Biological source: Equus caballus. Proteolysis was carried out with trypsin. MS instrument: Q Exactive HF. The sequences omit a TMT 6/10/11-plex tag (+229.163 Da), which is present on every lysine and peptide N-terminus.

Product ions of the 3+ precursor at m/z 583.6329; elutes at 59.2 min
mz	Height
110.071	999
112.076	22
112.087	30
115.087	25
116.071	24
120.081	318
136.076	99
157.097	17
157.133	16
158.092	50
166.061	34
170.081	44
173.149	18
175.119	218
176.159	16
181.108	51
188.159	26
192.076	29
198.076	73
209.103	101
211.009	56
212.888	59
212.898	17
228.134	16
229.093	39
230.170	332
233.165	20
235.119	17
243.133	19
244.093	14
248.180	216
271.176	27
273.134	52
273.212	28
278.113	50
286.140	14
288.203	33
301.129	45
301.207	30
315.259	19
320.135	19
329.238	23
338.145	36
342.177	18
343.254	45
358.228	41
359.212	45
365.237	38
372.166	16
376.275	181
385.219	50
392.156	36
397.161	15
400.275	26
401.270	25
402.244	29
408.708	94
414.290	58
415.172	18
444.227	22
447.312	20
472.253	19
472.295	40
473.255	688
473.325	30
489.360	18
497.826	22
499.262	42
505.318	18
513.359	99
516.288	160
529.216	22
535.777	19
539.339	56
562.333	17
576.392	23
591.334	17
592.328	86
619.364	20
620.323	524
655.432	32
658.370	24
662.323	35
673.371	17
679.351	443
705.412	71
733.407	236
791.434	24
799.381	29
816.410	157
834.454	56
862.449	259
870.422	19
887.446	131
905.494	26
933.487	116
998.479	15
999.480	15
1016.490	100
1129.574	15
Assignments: 175.12: y1 +R; 288.20: y2 +L; 402.24: y3 +N; 516.29: y4 +N; 679.35: y5 +Y; 816.41: y6 +H; 408.71: y6²⁺; 887.45: y7 +A; 444.23: y7²⁺; 1016.49: y8 +E; 1129.57: y9 +L; 301.21: b1 +A; 358.23: b2 +G; 473.26: b3 +D; 620.32: b4 +F; 733.41: b5 +L; 862.45: b6 +E; 933.49: b7 +A; 535.78: b8²⁺ +H; 158.09: y1-NH3; 271.18: y2-NH3; 385.22: y3-NH3; 499.26: y4-NH3; 662.32: y5-NH3; 799.38: y6-NH3; 870.42: y7-NH3; 998.48: y8-H2O; 273.21: a1; 592.33: a4; 705.41: a5; 834.45: a6; 905.49: a7; 181.11: internal AH-CO; 209.10: internal AH; 228.13: internal NL; 229.09: internal NN; 243.13: internal LE; 273.13: internal HY-CO; 278.11: internal YN; 301.13: internal HY; 320.14: internal EAH-H2O; 338.15: internal EAH; 342.18: internal NNL; 372.17: internal AHY; 392.16: internal YNN; 415.17: internal HYN; 529.22: internal HYNN; 110.07: H immonium; 112.09: R-NH3 immonium; 120.08: F immonium; 136.08: Y immonium; 230.17: cleaved tag; 999.48: y8-H2O M+1
Rank 1: AGDFLEAHYNNLR
Estimated probability: 0.99
Chemical formula: C75[13C]4H118N21[15N]O23
Mass error: -4.3 ppm
Matched intensity: 78%
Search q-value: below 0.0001
Source protein: Complement C3 (C3, A0A9L0RG95)
Protein positions: 1245-1257
Measured neutral mass: 1747.877 Da
Residues the ladder does not order: none